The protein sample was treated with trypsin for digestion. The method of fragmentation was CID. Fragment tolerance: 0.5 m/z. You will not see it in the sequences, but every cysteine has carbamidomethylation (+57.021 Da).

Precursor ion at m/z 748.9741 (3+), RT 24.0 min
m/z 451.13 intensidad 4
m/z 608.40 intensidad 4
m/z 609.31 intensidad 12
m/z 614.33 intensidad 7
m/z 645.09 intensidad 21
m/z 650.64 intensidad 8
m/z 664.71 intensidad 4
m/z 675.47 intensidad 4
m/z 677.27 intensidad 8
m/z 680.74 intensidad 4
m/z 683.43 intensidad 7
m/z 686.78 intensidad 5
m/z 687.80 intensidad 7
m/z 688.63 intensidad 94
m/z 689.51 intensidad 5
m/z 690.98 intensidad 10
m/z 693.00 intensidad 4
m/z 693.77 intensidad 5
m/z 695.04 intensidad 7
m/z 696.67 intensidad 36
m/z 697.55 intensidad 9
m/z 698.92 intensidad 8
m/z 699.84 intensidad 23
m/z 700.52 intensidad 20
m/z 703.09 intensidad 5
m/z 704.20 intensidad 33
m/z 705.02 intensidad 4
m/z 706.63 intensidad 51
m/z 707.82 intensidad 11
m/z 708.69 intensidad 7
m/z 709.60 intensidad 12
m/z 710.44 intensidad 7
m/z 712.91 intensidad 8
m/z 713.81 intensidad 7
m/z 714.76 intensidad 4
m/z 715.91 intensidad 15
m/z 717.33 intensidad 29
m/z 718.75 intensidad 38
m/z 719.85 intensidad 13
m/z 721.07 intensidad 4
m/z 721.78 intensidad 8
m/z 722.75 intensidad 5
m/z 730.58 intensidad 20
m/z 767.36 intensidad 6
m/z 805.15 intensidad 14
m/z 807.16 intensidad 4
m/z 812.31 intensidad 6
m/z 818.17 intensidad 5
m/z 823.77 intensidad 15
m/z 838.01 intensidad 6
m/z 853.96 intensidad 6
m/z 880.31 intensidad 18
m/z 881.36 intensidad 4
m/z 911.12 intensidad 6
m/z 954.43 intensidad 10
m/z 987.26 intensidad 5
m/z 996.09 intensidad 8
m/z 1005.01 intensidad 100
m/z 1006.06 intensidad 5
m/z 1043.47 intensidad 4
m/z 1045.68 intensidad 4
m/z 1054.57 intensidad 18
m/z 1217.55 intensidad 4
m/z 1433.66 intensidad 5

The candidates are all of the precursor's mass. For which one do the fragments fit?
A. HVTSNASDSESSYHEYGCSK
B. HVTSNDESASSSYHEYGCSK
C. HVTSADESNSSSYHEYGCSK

Candidate A. Counting the matched b and y ions gives 18 for A, 14 for B and 14 for C.

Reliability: 99%
What each peak is: {"y4": 451.13, "y10^2": 609.31, "y5": 614.33, "b13^2": 683.43, "b19^3": 700.52, "y12^2": 717.33, "b8": 812.31, "y15^2": 853.96, "y7": 880.31, "y16^2": 911.12, "y17^2": 954.43, "y18^2": 1005.01, "y8": 1043.47, "y19^2": 1054.57, "y10": 1217.55, "y12": 1433.66}